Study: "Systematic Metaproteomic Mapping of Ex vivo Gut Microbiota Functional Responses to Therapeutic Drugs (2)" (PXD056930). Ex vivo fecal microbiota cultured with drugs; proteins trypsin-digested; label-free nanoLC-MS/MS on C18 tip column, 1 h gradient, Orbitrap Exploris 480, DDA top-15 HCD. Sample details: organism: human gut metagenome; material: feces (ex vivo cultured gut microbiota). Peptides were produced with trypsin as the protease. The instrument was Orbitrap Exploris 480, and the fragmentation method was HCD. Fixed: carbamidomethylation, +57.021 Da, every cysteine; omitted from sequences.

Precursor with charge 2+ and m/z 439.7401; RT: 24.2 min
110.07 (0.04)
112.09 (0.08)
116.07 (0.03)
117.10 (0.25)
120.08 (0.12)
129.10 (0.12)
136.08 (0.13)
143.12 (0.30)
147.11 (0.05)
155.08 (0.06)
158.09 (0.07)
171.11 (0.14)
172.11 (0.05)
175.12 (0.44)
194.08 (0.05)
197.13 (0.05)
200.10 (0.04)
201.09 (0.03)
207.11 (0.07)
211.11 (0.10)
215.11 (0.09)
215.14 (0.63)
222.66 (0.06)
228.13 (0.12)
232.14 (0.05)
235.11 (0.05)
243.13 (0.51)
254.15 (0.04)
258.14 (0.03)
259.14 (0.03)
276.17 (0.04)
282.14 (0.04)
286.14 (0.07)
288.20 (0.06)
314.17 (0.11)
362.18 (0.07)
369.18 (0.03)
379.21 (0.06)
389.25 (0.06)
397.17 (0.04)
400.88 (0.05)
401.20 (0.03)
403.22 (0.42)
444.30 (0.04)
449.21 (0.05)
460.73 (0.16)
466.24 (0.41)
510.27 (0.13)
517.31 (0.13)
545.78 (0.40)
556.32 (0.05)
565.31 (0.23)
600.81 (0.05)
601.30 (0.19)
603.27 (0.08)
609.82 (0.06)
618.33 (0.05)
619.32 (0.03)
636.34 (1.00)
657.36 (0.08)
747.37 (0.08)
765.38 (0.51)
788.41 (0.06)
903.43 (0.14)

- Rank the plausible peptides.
  IEAVSFGR
ID confidence: almost certain, 99%
Competing matches: none found

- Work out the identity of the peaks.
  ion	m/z
imm(R-NH3)	112.09
imm(F)	120.08
internal-AV-CO	143.12
y_1-NH3	158.09
internal-AV	171.11
y_1	175.12
internal-EA	201.09
internal-SF-CO	207.11
y_2-NH3	215.11
a_2	215.14
y_2	232.14
internal-SF	235.11
b_2	243.13
internal-AVS	258.14
b_3	314.17
y_3-NH3	362.18
y_3	379.21
y_4-NH3	449.21
y_4	466.24
y_5	565.31
y_6-H2O	618.33
y_6-NH3	619.32
y_6	636.34
y_7-H2O	747.37
y_7	765.38

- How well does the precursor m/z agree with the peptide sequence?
  Theory gives m/z 439.7402; the error is then -0.1 ppm.